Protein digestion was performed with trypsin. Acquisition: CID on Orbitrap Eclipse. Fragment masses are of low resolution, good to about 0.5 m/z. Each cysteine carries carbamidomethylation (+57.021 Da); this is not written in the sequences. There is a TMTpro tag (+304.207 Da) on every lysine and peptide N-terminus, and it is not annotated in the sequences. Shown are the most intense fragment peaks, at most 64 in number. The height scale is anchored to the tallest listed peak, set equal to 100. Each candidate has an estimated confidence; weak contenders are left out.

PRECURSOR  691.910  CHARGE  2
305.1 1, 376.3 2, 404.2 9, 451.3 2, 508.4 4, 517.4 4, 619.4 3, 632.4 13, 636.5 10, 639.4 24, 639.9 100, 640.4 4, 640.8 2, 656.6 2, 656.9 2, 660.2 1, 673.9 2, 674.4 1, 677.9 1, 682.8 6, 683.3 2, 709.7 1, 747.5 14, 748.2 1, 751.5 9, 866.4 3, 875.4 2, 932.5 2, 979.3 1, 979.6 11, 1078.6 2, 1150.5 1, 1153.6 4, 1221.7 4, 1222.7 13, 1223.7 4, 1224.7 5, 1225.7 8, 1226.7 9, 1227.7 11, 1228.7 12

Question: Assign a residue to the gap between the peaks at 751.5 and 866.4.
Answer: Gap 114.9: aspartate (D), residue mass 115.0.

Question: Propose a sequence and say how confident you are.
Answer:
1. VLDDQGK (0.99)

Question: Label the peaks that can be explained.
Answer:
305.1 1 ?, 376.3 2 ?, 404.2 9 b(1), 451.3 2 y(1), 508.4 4 y(2), 517.4 4 b(2), 619.4 3 y(3)-NH3, 632.4 13 b(3), 636.5 10 y(3), 639.4 24 ?, 639.9 100 ?, 640.4 4 ?, 640.8 2 ?, 656.6 2 ?, 656.9 2 ?, 660.2 1 ?, 673.9 2 ?, 674.4 1 ?, 677.9 1 ?, 682.8 6 precursor-H2O^2+, 683.3 2 ?, 709.7 1 ?, 747.5 14 b(4), 748.2 1 ?, 751.5 9 y(4), 866.4 3 y(5), 875.4 2 ?, 932.5 2 b(6), 979.3 1 ?, 979.6 11 y(6), 1078.6 2 ?, 1150.5 1 ?, 1153.6 4 ?, 1221.7 4 ?, 1222.7 13 ?, 1223.7 4 ?, 1224.7 5 ?, 1225.7 8 ?, 1226.7 9 ?, 1227.7 11 ?, 1228.7 12 ?

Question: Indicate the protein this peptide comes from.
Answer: MoaD/ThiS family protein (J4032_34435, A0ABY3WZH4), residues 46 to 52; the same sequence is also encoded elsewhere (other genes: 1).

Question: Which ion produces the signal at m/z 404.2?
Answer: m/z 404.2: b(1), the first residue (V), charge 1+.

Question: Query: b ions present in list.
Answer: b1, b2, b3, b4 and b6.

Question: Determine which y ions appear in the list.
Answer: y1, y2, y3, y4, y5 and y6.